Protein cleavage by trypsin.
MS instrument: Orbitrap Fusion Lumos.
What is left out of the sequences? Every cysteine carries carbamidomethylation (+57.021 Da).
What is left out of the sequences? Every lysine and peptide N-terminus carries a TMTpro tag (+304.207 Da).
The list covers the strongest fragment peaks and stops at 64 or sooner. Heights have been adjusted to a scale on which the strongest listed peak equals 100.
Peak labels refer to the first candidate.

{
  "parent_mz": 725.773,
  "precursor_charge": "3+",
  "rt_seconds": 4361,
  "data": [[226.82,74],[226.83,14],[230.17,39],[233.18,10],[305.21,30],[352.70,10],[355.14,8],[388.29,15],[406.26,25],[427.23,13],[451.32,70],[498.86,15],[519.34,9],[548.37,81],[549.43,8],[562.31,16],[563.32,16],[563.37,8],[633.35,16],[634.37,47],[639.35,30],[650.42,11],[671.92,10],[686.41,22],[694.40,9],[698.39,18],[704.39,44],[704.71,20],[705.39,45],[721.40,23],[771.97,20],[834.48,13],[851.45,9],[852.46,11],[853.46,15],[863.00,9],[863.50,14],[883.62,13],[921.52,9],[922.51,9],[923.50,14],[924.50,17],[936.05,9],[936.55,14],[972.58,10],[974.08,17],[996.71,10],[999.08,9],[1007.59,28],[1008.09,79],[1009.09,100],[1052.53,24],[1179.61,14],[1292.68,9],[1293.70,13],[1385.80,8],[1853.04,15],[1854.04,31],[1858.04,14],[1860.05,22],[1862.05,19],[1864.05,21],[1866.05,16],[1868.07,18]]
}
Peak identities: {"y1": 451.32, "y2": 883.62, "y3": 996.71, "y3^2+": 498.86, "y4^2+": 563.37, "b1": 406.26, "b2": 519.34, "b3": 634.37, "b4": 721.40, "b5": 834.48, "b6": 921.52, "b8": 1179.61, "b9": 1292.68, "b10^2+": 863.00, "tag ion": 305.21, "b10^2+ 13C": 863.50}
Peptide candidates: {"TLN(deam)SLSEELKK": "firm"}
Molecular formula: C78[13C]21H170N16[15N]6O30
Calculated monoisotopic mass: 2174.2980 Da
Share of listed intensity explained: 22%
Backbone bonds with an ion: 10 of 10